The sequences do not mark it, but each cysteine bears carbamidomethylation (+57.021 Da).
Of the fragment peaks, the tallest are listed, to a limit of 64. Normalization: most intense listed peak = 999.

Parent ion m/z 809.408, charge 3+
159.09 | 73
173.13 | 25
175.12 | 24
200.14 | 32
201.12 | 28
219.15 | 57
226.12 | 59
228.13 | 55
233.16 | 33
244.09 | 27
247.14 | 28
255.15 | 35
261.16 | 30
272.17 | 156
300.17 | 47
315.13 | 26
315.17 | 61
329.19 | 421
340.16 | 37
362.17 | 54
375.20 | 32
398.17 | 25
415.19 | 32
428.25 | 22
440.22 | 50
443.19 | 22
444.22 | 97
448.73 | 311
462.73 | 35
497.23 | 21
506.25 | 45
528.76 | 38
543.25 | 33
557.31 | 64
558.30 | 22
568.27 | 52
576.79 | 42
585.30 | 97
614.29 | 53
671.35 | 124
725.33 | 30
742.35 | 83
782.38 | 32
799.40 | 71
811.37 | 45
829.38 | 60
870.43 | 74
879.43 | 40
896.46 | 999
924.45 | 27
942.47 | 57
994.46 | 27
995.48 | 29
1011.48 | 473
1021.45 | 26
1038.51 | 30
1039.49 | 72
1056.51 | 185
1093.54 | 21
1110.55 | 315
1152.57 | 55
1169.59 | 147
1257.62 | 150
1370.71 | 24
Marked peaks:
175.12: y1 +R
272.17: y2 +P
329.19: y3 +G
444.22: y4 +D
557.31: y5 +I
671.35: y6 +N
799.40: y7 +Q
896.46: y8 +P
448.73: y8^2+
1011.48: y9 +D
506.25: y9^2+
1110.55: y10 +V
1257.62: y11 +F
1370.71: y12 +L
300.17: b2 +WI
415.19: b3 +D
543.25: b4 +Q
614.29: b5 +A
742.35: b6 +Q
829.38: b7 +S
942.47: b8 +L
1056.51: b9 +N
1169.59: b10 +L
782.38: y7-17
879.43: y8-17
440.22: y8-17^2+
994.46: y9-17
497.23: y9-18^2+
725.33: b6-17
811.37: b7-18
924.45: b8-18
1039.49: b9-17
1152.57: b10-17
173.13: internal SL-28
200.14: internal LN-28
201.12: internal SL
219.15: internal FV-28
226.12: internal PQ
228.13: internal LN
233.16: internal LF-28
244.09: internal DQ
247.14: internal FV
261.16: internal LF
315.13: internal DQA
315.17: internal SLN
340.16: internal PQN
362.17: internal FVD
375.20: internal NLF
428.25: internal SLNL
443.19: internal DQAQ
568.27: internal PQNID
159.09: W immonium
Peptide: WIDQAQSLNLFVDPQNIDGPR (confident, 99%)
Chemical formula: C108H164N30O34 | Theoretical neutral mass: 2425.2026 Da | Matched intensity: 92% | Source protein: Ribonucleoside-diphosphate reductase subunit alpha (nrdA, O66503) | Neutral mass: 2425.202 Da

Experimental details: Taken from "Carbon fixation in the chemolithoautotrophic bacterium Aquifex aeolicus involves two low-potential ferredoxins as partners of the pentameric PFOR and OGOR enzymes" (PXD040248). The biological source of the sample is Aquifex aeolicus. Experimental condition: strain: VF5; material: cells; medium: SME mineral medium with H2/CO2 and thiosulfate; time: late exponential phase; extract: soluble fraction. Proteolytic enzyme: trypsin. Fragmentation: HCD; instrument: Q Exactive.